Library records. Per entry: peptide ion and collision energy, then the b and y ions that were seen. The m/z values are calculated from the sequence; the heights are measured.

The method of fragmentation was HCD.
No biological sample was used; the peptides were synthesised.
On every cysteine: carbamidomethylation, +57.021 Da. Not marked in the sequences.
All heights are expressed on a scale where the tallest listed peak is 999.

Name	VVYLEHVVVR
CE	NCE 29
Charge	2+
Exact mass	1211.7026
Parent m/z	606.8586
175.1190 | 170 = y1
199.1441 | 410 = b2
274.1874 | 70 = y2
305.1952 | 70 = y5++
362.2074 | 240 = b3
369.7165 | 120 = y6++
373.2558 | 130 = y3
426.2585 | 190 = y7++
472.3242 | 170 = y4
475.2915 | 50 = b4
507.7902 | 999 = y8++
557.3244 | 240 = y9++
609.3831 | 460 = y5
738.4257 | 579 = y6
741.3930 | 50 = b6
840.4614 | 60 = b7
851.5098 | 440 = y7
939.5298 | 20 = b8
1014.5731 | 899 = y8
1038.5983 | 20 = b9
1113.6415 | 30 = y9

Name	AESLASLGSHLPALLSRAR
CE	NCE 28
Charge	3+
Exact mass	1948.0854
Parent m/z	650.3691
175.1190 | 20 = y1
201.0870 | 210 = b2
288.1190 | 170 = b3
401.2031 | 50 = b4
442.2773 | 100 = y8++
472.2402 | 50 = b5
559.2722 | 10 = b6
567.3488 | 60 = y10++
610.8647 | 90 = y11++
639.3755 | 589 = y12++
695.9175 | 250 = y13++
730.9090 | 20 = b15++
739.4335 | 889 = y14++
774.9521 | 999 = y15++
831.4941 | 190 = y16++
875.0101 | 619 = y17++
883.5472 | 10 = y8

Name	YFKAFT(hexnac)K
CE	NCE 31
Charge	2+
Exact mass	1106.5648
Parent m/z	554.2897
147.1128 | 120 = y1
311.1390 | 250 = b2
439.2340 | 240 = b3
510.2711 | 999 = b4
657.3395 | 879 = b5
797.4404 | 80 = y5

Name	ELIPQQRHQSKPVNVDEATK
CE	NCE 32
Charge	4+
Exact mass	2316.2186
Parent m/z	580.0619
147.1128 | 143 = y1
243.1339 | 309 = b2
248.1605 | 83 = y2
319.1976 | 36 = y3
448.2402 | 48 = y4
486.7535 | 107 = y9++
563.2672 | 95 = y5
579.6395 | 24 = y15+++
594.3170 | 48 = y11++
622.3256 | 59 = y16+++
654.6766 | 999 = y17+++
662.3356 | 48 = y6
692.3713 | 131 = y18+++
776.3785 | 107 = y7
868.9556 | 36 = y15++
875.4469 | 36 = y8
972.4996 | 226 = y9

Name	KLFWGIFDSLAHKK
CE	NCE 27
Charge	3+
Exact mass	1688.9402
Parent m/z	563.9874
147.1128 | 80 = y1
242.1555 | 20 = y4++
242.1863 | 60 = b2
275.2078 | 70 = y2
298.6976 | 30 = y5++
342.2136 | 190 = y6++
389.2547 | 50 = b3
399.7271 | 70 = y7++
412.2667 | 90 = y3
473.2613 | 210 = y8++
483.3038 | 210 = y4
504.2711 | 70 = b8++
529.8033 | 20 = y9++
547.7871 | 20 = b9++
558.3140 | 999 = y10++
575.3340 | 40 = b4
596.3879 | 80 = y5
632.3555 | 180 = b5
651.3537 | 230 = y11++
683.4199 | 180 = y6
708.3771 | 30 = b12++
724.8879 | 549 = y12++
745.4396 | 310 = b6
772.4246 | 140 = b13++
781.4299 | 460 = y13++
798.4468 | 240 = y7
892.5080 | 30 = b7
945.5153 | 190 = y8
1007.5349 | 90 = b8
1058.5994 | 20 = y9
1094.5669 | 50 = b9
1115.6207 | 60 = y10
1278.6881 | 20 = b11
1301.7001 | 10 = y11

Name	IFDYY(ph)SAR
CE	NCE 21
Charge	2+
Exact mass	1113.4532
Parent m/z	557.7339
175.1190 | 10 = y1
261.1598 | 340 = b2
333.1881 | 30 = y3
370.1442 | 10 = y5++
376.1867 | 130 = b3
427.6577 | 40 = y6++
501.1919 | 190 = y7++
539.2500 | 20 = b4
576.2178 | 120 = y4
739.2811 | 200 = y5
782.2797 | 10 = b5
854.3080 | 999 = y6
1001.3765 | 250 = y7

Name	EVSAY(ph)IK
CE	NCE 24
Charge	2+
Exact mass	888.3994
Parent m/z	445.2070
147.1128 | 180 = y1
229.1183 | 100 = b2
260.1969 | 400 = y2
331.1515 | 490 = y5++
380.6857 | 20 = y6++
503.2265 | 400 = y3
574.2637 | 270 = y4
630.2171 | 200 = b5
661.2957 | 999 = y5
743.3011 | 30 = b6
760.3641 | 20 = y6

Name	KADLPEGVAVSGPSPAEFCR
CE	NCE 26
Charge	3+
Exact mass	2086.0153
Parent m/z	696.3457
175.1190 | 83 = y1
335.1496 | 50 = y2
356.1872 | 67 = b7++
390.1789 | 583 = y6++
405.7214 | 183 = b8++
428.2504 | 183 = b4
433.6949 | 50 = y7++
441.2400 | 366 = b9++
482.2180 | 733 = y3
490.7742 | 100 = b10++
510.7320 | 300 = y9++
534.2902 | 117 = b11++
554.2480 | 233 = y10++
603.7822 | 83 = y11++
611.2606 | 67 = y4
639.3008 | 67 = y12++
654.3457 | 50 = b6
654.8433 | 33 = b14++
682.2977 | 100 = y5
711.3672 | 250 = b7
779.3505 | 999 = y6
810.4356 | 533 = b8
830.3934 | 67 = y16++
866.3825 | 183 = y7
881.4727 | 982 = b9
963.4353 | 816 = y8
980.5411 | 366 = b10
1020.4567 | 433 = y9
1067.5731 | 216 = b11
1107.4888 | 533 = y10
1124.5946 | 283 = b12
1308.6794 | 50 = b14

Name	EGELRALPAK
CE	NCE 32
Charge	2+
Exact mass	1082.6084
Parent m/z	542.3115
147.1128 | 696 = y1
187.0713 | 30 = b2
218.1499 | 151 = y2
315.2027 | 999 = y3
316.1139 | 61 = b3
384.7581 | 151 = y7++
385.2138 | 91 = b7++
428.2867 | 30 = y4
433.7402 | 121 = b8++
477.7902 | 212 = y9++
499.3239 | 30 = y5
585.2991 | 61 = b5
655.4250 | 30 = y6
656.3362 | 151 = b6
768.5090 | 61 = y7
769.4203 | 848 = b7
937.5101 | 424 = b9
954.5731 | 61 = y9

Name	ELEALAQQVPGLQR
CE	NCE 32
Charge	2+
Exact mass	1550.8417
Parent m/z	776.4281
175.1190 | 363 = y1
243.1339 | 295 = b2
303.1775 | 45 = y2
372.1765 | 159 = b3
443.2137 | 159 = b4
556.2977 | 45 = b5
570.3358 | 999 = y5
627.3348 | 91 = b6
669.4042 | 227 = y6
797.4628 | 272 = y7
925.5214 | 431 = y8
996.5585 | 681 = y9
1109.6426 | 227 = y10
1180.6797 | 114 = y11

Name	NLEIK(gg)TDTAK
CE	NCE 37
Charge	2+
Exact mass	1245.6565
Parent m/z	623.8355
147.1128 | 450 = y1
218.1499 | 290 = y2
228.1343 | 849 = b2
319.1976 | 350 = y3
357.1768 | 559 = b3
434.2245 | 280 = y4
535.2722 | 999 = y5
777.4101 | 799 = y6
890.4942 | 809 = y7
1019.5367 | 919 = y8

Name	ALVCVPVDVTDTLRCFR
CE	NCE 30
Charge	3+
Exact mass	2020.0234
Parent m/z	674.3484
175.1190 | 20 = y1
185.1284 | 200 = b2
284.1969 | 60 = b3
426.7291 | 50 = y6++
444.2275 | 50 = b4
543.2960 | 20 = b5
584.3006 | 150 = y9++
641.8141 | 40 = y10++
691.3483 | 20 = y11++
739.8746 | 999 = y12++
789.4089 | 240 = y13++
852.4509 | 40 = y6
869.4242 | 470 = y14++
918.9584 | 190 = y15++

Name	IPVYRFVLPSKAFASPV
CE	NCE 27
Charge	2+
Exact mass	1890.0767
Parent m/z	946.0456
211.1441 | 67 = b2
215.1390 | 566 = y2
302.1711 | 233 = y3
629.3770 | 67 = b5
650.8925 | 33 = b11++
686.4110 | 200 = b12++
759.9452 | 200 = b13++
795.4637 | 233 = b14++
838.9798 | 733 = b15++
875.5138 | 400 = b7
887.5062 | 67 = b16++
889.5036 | 100 = y16++
903.4935 | 233 = y9
988.5978 | 999 = b8
1016.5775 | 67 = y10
1172.6826 | 67 = b10
1300.7776 | 100 = b11
1371.8147 | 67 = b12
1589.9203 | 67 = b14
1676.9523 | 67 = b15

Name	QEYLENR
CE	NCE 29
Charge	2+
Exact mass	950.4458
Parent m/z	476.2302
175.1190 | 170 = y1
258.1085 | 130 = b2
266.1479 | 50 = y4++
289.1619 | 539 = y2
347.6796 | 60 = y5++
418.2045 | 929 = y3
421.1718 | 10 = b3
531.2885 | 769 = y4
694.3519 | 999 = y5
823.3945 | 150 = y6